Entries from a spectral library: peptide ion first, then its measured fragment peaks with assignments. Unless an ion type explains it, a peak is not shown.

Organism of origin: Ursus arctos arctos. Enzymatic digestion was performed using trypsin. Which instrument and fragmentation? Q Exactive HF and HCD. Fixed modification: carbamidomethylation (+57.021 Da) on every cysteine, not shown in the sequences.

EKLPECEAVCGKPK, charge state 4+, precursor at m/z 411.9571
129.102 79 y1-H2O
130.087 8 y1-NH3
133.043 55 immonium C(cam)
143.118 26 internal-AV-CO
147.113 13 y1
171.112 8 internal-AV
173.092 10 internal-EA-CO
186.124 15 internal-GK
199.106 8 internal-PE-CO
201.086 10 internal-EA
218.059 13 internal-CG
226.155 15 y2-H2O
227.102 19 internal-PE
240.134 29 b2-H2O
244.165 55 y2
258.144 7 b2
260.106 11 internal-VC
262.086 14 internal-EC-CO
272.069 11 internal-EC-H2O
290.080 17 internal-EC
295.160 23 y5(2+)
344.694 14 y6(2+)
346.155 34 internal-CGK
353.218 69 b3-H2O
361.118 21 internal-CEA
371.229 12 b3
380.211 7 y7(2+)
387.133 6 internal-PEC
429.283 36 y4
435.728 16 y8-H2O(2+)
450.271 28 b4-H2O
524.749 7 y9(2+)
579.315 18 b5-H2O
589.313 100 y5
688.381 23 y6
759.418 17 y7
Probability correct: 99%

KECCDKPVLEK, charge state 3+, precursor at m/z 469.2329
101.108 3 a1
102.056 11 immonium E
129.103 100 y1-H2O
130.087 32 y1-NH3
133.044 6 immonium C(cam)
147.113 32 y1
169.134 21 internal-PV-CO
197.129 20 internal-PV
215.140 3 internal-LE-CO
240.135 14 b2-H2O
241.117 5 b2-NH3
243.135 4 internal-LE
258.146 18 b2
272.071 4 internal-EC-H2O
276.068 3 internal-CD
276.157 12 y2
290.082 4 internal-EC
293.185 13 y5(2+)
310.214 9 internal-PVL
321.070 6 internal-CC
389.241 20 y3
401.151 5 b3-NH3
418.176 6 b3
436.097 8 internal-CCD
439.257 9 internal-PVLE
463.559 11 parent-NH3(3+)
488.311 9 y4
500.719 4 b8-NH3(2+)
509.231 4 b8(2+)
561.182 3 b4-NH3
565.773 3 b9(2+)
567.353 3 y5-H2O
574.779 7 y9(2+)
585.363 38 y5
630.298 9 b10(2+)
639.300 7 y10(2+)
676.209 10 b5-NH3
693.235 19 b5
804.303 4 b6-NH3
821.331 11 b6
988.514 3 y8
Probability correct: 99%